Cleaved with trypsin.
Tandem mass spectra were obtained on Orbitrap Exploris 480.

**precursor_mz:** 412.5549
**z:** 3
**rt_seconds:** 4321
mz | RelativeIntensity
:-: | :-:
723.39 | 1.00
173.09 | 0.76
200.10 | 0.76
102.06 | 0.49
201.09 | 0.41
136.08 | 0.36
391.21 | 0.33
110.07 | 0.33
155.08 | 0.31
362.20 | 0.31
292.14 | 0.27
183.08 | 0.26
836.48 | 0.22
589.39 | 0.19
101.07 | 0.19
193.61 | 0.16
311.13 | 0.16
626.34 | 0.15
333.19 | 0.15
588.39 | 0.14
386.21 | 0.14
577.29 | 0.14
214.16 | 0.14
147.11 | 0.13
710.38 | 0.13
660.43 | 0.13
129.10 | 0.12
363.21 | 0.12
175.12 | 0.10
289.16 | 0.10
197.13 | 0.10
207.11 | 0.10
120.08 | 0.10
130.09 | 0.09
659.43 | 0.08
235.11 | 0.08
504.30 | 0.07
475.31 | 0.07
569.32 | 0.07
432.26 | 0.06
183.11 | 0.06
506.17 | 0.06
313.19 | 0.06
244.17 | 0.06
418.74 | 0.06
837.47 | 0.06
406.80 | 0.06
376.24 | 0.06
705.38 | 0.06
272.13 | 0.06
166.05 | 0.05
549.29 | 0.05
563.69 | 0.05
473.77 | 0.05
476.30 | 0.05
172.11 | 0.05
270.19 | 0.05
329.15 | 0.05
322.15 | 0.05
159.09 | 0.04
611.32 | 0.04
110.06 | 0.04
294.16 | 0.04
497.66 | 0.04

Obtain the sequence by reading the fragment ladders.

From precursor m/z 412.5549 and charge 3+, the neutral mass comes to 1234.643 Da.

The y ions, taken from the C-terminus, build up from water plus a proton (19.018):
y1 147.11: +128.09 = K
y2 333.19: +186.08 = W
y3 432.26: +99.07 = V
y4 569.32: +137.06 = H
y5 626.34: +57.02 = G
y6 723.39: +97.05 = P
y7 836.48: +113.09 = L/I
Final y -> MH+: 399.17 = residues left unassigned

Result: (399.17 Da)LPGHVWK, incomplete where a mass is shown. I and L are not distinguished.

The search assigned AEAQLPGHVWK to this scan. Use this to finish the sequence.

399.17: AEAQ, 399.175 by calculation
Calculated mass 1234.646 Da; observed 1234.643 Da.

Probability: 0.99
Annotated peaks: Q immonium (101.07), E immonium (102.06), H immonium (110.07), y(1)-H2O (129.10), y(1)-NH3 (130.09), y(1) (147.11), W immonium (159.09), a(2) (173.09), b(2)-H2O (183.08), b(2) (201.09), int PGH (292.14), int GHV (294.16), int EAQ-H2O (311.13), int AQL (313.19), int EAQ (329.15), y(2) (333.19), y(6) 2+ (362.20), int PGHV (391.21), y(7) 2+ (418.74), y(3) (432.26), y(4) (569.32), int PGHVW (577.29), y(5) (626.34), y(6) (723.39), y(7) (836.48)